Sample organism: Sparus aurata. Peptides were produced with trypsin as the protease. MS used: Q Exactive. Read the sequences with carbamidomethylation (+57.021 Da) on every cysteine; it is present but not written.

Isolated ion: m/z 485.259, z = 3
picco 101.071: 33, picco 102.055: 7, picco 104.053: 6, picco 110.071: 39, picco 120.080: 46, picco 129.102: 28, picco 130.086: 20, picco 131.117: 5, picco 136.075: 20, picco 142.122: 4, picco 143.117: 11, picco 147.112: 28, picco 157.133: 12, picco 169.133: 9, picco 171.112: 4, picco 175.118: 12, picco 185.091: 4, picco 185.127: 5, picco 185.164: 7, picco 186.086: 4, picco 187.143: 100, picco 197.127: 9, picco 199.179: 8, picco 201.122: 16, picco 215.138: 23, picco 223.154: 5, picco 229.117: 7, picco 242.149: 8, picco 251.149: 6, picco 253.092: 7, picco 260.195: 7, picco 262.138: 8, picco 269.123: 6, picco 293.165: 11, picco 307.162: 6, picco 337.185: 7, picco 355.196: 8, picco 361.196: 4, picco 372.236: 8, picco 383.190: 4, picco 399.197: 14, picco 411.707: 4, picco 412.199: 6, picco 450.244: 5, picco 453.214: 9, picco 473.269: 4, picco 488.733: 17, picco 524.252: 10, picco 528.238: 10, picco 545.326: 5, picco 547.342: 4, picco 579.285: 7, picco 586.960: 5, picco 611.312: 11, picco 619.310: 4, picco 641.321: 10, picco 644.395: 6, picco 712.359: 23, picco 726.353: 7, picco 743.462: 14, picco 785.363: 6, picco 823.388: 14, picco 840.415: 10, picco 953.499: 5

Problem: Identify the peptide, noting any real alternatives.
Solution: TLQGTIQALEHDK (firm, 99%)

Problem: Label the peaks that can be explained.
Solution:
ion	m/z
y1	147.11
y2	262.14
y3	399.20
y4	528.24
y5	641.32
y6	712.36
y7	840.42
y8	953.50
b2	215.14
y1-H2O	129.10
y1-NH3	130.09
y7-NH3	823.39
y7-H2O 2+	411.71
y7-NH3 2+	412.20
y11-H2O 2+	611.31
b2-H2O	197.13
b4-NH3	383.19
a2	187.14
internal-AL-CO	157.13
internal-AL	185.13
internal-QG	186.09
internal-LQ	242.15
internal-HD	253.09
imm. Q	101.07
imm. E	102.06
imm. H	110.07

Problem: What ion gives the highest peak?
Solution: The ion observed at m/z 187.143 is a2. It represents the first 2 residues (TL), charge 1+, minus CO.

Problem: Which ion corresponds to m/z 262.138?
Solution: It is y2 at m/z 262.138: the last 2 residues (DK), charge 1+.